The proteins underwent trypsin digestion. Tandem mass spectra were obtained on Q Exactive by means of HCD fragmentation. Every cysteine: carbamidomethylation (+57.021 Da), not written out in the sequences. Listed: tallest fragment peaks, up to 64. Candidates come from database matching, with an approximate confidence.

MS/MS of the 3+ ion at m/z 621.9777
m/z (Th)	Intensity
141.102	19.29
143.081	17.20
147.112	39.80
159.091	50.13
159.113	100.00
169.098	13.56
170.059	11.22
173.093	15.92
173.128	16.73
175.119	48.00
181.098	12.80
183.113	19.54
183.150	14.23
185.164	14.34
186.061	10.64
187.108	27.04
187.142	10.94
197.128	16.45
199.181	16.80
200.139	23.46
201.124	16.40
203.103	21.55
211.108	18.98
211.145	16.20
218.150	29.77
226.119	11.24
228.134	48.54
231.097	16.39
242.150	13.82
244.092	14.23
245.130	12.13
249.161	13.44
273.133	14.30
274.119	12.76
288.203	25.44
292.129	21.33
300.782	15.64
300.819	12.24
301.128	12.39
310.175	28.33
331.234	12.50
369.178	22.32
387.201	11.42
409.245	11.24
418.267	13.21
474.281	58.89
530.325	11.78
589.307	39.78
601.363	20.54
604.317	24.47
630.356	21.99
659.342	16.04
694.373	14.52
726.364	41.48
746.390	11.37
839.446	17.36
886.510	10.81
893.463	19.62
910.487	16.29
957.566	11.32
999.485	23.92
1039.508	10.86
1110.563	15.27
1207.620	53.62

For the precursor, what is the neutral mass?
First m/z − 1.00728, then × 3: 1862.911 Da.

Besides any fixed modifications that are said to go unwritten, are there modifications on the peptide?
Yes. Modification entry: deamidation on N12.

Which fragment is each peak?
y1 +R (175.119); y2 +I (288.203); y3 +W (474.281); y4 +N[+0.9840] (589.307); y5 +H (726.364); y6 +I (839.446); y7 +A (910.487); y9 +AE (1110.563); y10 +P (1207.620); y10^2 (604.317); b2 +IN (228.134); y7-NH3 (893.463); y11-H2O^2 (659.342); b2-NH3 (211.108); a2 (200.139); internal PAEA (369.178); Imm-W (159.091)

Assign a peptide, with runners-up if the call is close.
INWDQPAEAIHN[+0.9840]WIR (near certain, 99%)

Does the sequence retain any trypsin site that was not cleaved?
Zero missed sites.

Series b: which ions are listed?
b2.